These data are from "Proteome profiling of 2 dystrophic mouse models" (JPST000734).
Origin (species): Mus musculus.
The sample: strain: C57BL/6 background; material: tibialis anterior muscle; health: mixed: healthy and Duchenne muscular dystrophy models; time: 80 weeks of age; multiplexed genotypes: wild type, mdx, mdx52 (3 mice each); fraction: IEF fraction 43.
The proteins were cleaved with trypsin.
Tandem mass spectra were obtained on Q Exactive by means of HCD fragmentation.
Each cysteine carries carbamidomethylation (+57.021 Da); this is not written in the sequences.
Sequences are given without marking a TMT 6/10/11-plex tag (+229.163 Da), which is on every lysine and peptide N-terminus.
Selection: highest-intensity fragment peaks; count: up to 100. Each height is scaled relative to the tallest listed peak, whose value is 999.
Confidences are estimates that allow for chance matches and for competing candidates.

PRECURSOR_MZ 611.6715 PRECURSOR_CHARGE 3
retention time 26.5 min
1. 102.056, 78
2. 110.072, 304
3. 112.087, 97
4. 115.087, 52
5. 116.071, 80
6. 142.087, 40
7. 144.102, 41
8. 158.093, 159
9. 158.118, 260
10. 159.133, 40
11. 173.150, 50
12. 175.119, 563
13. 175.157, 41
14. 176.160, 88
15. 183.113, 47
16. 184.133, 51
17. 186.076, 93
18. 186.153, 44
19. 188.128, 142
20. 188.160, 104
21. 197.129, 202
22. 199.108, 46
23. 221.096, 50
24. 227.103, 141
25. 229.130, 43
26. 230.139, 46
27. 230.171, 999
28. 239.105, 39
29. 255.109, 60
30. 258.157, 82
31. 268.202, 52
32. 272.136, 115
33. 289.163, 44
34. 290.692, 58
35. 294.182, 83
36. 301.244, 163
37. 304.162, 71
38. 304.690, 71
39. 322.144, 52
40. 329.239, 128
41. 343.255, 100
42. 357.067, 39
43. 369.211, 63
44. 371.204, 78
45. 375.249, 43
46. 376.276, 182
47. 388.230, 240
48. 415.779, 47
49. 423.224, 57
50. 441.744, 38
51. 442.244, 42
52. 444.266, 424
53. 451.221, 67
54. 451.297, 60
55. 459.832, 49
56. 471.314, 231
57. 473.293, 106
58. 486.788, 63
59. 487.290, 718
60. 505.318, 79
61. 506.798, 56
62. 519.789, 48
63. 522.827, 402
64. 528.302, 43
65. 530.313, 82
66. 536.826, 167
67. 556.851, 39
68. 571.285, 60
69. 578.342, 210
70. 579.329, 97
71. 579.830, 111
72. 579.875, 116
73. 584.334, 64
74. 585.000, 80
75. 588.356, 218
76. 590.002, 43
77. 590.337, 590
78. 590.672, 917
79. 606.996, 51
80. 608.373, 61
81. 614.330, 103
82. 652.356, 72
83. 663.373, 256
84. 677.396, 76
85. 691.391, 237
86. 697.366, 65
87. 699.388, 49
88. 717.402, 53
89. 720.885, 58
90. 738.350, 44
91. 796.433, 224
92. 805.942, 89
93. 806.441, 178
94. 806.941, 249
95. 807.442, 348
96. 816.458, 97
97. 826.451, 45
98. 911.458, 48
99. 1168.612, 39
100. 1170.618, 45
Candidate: VDGKDVM(ox)PEVNR
Probability correct: 0.99
Explained intensity: 45% | Bonds covered: 8 of 11 | Order not fixed by the main ion series: G3-D5, P8-E9
Annotation: 102.056 -> imm(E) | 112.087 -> imm(R-NH3) | 158.093 -> y1-NH3 | 175.119 -> y1 | 230.171 -> whole tag | 272.136 -> y2-NH3 | 289.163 -> y2 | 301.244 -> a1 | 329.239 -> b1 | 371.204 -> y3-NH3 | 388.230 -> y3 | 444.266 -> b2 | 473.293 -> a3 | 487.290 -> b5^2+ | 530.313 -> DGK internal | 536.826 -> b6^2+ | 590.337 -> precursor-CH4SO^3+ | 590.672 -> precursor-CH4SO^3+ isotope | 614.330 -> y5 | 697.366 -> y6-CH4SO | 796.433 -> y7-CH4SO | 911.458 -> y8-CH4SO